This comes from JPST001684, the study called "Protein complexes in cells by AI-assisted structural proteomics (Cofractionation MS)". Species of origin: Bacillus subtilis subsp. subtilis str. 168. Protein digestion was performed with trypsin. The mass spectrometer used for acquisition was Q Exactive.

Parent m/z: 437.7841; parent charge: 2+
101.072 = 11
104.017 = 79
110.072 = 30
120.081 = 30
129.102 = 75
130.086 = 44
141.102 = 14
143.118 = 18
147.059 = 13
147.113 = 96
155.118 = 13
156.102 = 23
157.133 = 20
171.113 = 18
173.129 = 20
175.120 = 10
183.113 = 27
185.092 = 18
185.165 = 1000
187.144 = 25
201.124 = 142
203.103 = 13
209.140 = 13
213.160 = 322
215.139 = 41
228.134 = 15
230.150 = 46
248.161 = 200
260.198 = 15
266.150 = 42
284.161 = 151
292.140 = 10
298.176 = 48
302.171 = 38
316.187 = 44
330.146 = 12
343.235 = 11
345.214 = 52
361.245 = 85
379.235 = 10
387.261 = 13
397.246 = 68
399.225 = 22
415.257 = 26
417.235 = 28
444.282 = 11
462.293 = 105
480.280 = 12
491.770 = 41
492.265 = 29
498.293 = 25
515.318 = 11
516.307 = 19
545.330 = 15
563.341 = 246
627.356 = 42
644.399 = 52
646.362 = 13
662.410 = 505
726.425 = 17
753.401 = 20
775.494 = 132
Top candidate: VLVTTLTK - firm, 99%
Modifications: none; Elemental formula: C40H75N9O12; Cleavages seen: 7 of 7; Taxon: Bacillus subtilis; Precursor neutral mass: 873.554 Da; Residues whose order the peaks leave open: none
Labelled peaks: {"147.113": "y1", "248.161": "y2", "361.245": "y3", "462.293": "y4", "563.341": "y5", "662.410": "y6", "775.494": "y7", "213.160": "b2", "129.102": "y1-H2O", "130.086": "y1-NH3", "230.150": "y2-H2O", "343.235": "y3-H2O", "444.282": "y4-H2O", "545.330": "y5-H2O", "644.399": "y6-H2O", "185.165": "a2", "173.129": "internal VT-CO", "183.113": "internal VT-H2O", "185.092": "internal TT-H2O", "187.144": "internal TL-CO", "201.124": "internal VT", "203.103": "internal TT", "215.139": "internal TL", "284.161": "internal VTT-H2O", "298.176": "internal TTL-H2O", "302.171": "internal VTT", "316.187": "internal TTL", "415.257": "internal LVTT", "417.235": "internal TTLT"}